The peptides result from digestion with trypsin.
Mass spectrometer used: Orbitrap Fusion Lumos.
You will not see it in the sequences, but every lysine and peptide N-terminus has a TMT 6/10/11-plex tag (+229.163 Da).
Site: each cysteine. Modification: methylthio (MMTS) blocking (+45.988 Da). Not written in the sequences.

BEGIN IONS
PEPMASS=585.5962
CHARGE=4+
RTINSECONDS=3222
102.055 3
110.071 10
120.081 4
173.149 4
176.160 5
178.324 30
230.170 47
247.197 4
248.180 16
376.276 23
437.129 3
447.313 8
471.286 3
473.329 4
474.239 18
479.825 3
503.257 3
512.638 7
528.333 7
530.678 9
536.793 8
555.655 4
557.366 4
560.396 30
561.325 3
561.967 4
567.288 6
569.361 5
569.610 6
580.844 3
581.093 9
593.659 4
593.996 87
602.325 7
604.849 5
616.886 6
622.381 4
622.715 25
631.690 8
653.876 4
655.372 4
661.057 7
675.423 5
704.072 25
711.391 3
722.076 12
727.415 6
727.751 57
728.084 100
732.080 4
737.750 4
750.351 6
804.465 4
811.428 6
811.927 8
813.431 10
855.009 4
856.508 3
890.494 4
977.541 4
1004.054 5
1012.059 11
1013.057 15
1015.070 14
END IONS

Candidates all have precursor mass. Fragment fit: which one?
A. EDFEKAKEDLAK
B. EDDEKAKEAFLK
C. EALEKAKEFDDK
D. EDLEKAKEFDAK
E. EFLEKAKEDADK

Option A, EDFEKAKEDLAK. Matched ions (b and y): 17 for A, 5 for B, 3 for C, 7 for D and 3 for E.

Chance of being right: 99%
Fragment annotation: immonium E at 102.06, immonium F at 120.08, whole tag at 230.17, y1+ at 376.28, y2+ at 447.31, b2+ at 474.24, b7+++ at 512.64, y8+++ at 530.68, b8+++ at 555.66, y3+ at 560.40, parent-H2O++++ at 581.09, b9+++ at 594.00, y7++ at 616.89, y10+++ at 622.72, b10+++ at 631.69, b11+++ at 655.37, y11+++ at 661.06, y4+ at 675.42, b4+ at 750.35, y5+ at 804.47, b9++ at 890.49